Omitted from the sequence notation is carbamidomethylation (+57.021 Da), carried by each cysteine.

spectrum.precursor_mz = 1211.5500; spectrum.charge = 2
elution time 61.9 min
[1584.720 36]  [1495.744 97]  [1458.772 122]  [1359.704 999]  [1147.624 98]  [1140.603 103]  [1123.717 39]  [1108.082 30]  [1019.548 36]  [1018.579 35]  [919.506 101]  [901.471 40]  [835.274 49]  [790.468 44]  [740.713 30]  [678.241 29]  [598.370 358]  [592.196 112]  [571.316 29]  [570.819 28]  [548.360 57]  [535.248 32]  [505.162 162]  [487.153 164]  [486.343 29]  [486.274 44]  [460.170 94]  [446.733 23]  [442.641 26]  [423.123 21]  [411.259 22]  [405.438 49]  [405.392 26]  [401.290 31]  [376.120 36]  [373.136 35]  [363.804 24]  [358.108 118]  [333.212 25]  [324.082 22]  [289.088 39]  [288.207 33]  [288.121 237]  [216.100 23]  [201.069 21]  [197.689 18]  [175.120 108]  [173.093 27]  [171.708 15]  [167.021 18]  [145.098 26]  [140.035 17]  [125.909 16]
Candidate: [Acetyl]-DMSESQDEVPDEVENQFILR
Conf.: secure
PTMs: acetylation on the N-terminus
Formula: C101H156N26O41S
Calculated monoisotopic mass: 2421.0642 Da
Precursor error: +8.8 ppm
Species: Homo sapiens
Precursor neutral mass: 2421.085 Da
Interpreted peaks: y(1) (175.120); internal-SQ (216.100); y(2) (288.207); b(2) (289.088); b(3)-H2O (358.108); internal-QDE (373.136); b(3) (376.120); y(3) (401.290); internal-ESQD (460.170); b(4)-H2O (487.153); b(4) (505.162); y(4) (548.360); b(5) (592.196); y(6) (790.468); b(7) (835.274); y(7) (919.506); y(8) (1018.579); y(9) (1147.624); y(11) (1359.704); y(12) (1458.772)

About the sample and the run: Sample: Homo sapiens. Protease for the digest: trypsin. Fragmentation by HCD.